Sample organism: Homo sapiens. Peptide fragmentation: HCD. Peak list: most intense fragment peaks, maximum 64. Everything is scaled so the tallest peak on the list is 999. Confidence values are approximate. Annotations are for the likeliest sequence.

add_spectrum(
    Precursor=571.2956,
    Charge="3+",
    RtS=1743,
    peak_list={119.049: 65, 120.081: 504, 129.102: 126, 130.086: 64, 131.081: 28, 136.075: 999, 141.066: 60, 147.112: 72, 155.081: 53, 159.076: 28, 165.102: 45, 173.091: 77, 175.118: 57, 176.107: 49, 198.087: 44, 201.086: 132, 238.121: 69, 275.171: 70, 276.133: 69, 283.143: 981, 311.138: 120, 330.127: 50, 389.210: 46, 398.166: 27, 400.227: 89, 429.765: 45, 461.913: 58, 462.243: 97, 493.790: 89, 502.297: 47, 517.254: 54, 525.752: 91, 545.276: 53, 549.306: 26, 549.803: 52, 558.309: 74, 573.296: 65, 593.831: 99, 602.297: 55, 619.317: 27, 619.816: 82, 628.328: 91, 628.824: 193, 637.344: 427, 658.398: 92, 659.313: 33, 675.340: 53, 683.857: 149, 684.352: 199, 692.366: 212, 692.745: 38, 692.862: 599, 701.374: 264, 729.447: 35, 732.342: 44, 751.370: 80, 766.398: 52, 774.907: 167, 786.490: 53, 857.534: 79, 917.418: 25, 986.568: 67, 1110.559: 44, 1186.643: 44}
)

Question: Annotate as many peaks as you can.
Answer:
* 502.297 = y5
* 658.398 = y6
* 786.490 = y7
* 857.534 = y8
* 986.568 = y9
* 493.790 = y9^2
* 558.309 = y10^2
* 1186.643 = y11
* 593.831 = y11^2
* 637.344 = y12^2
* 701.374 = y13^2
* 774.907 = y14^2
* 311.138 = b2
* 549.306 = y10-18^2
* 549.803 = y10-17^2
* 628.328 = y12-18^2
* 628.824 = y12-17^2
* 692.366 = y13-18^2
* 692.862 = y13-17^2
* 766.398 = y14-17^2
* 283.143 = a2
* 131.081 = internal SA-28
* 141.066 = internal SA-18
* 159.076 = internal SA
* 276.133 = internal FQ
* 120.081 = F immonium
* 136.075 = Y immonium

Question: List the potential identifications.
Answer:
- YFQSAEEAKRAIEAV	0.90

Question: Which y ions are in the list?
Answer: y5, y6, y7, y8, y9, y10, y11, y12, y13 and y14.

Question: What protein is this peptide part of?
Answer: tRNA (adenine(37)-N6)-methyltransferase (TRMO, Q9BU70), residues 364 to 378.